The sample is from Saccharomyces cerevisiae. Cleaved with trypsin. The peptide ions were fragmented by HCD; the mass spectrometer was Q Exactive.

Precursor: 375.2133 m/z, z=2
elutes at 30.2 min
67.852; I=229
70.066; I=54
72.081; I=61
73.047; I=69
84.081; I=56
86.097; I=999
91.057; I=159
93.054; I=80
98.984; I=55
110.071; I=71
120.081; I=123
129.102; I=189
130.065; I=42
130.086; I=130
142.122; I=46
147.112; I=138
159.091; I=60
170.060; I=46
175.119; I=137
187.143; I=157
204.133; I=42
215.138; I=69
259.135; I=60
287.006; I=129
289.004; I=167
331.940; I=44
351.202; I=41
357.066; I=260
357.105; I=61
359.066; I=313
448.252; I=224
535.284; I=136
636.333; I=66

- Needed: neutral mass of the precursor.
  In daltons, 748.412, from (m/z − 1.00728) × 2.

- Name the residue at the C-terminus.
  Residue: lysine (K).

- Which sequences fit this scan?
  ITSPFGK [0.99]

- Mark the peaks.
  147.112: y(1)+; 204.133: y(2)+; 351.202: y(3)+; 448.252: y(4)+; 535.284: y(5)+; 636.333: y(6)+; 215.138: b(2)+; 129.102: y(1)-H2O+; 130.086: y(1)-NH3+; 187.143: a(2)+; 70.066: imm. P; 84.081: imm. K-NH3; 86.097: imm. L/I; 120.081: imm. F

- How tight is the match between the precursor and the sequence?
  Error +0.1 ppm vs. calculated m/z 375.2132.

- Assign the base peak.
  That's imm. L/I at m/z 86.097, in other words the immonium ion of leucine or isoleucine.

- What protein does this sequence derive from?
  Alpha-1,3-mannosyltransferase MNN1 (MNN1, P39106), residues 267 to 273.

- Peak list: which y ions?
  y1, y2, y3, y4, y5 and y6.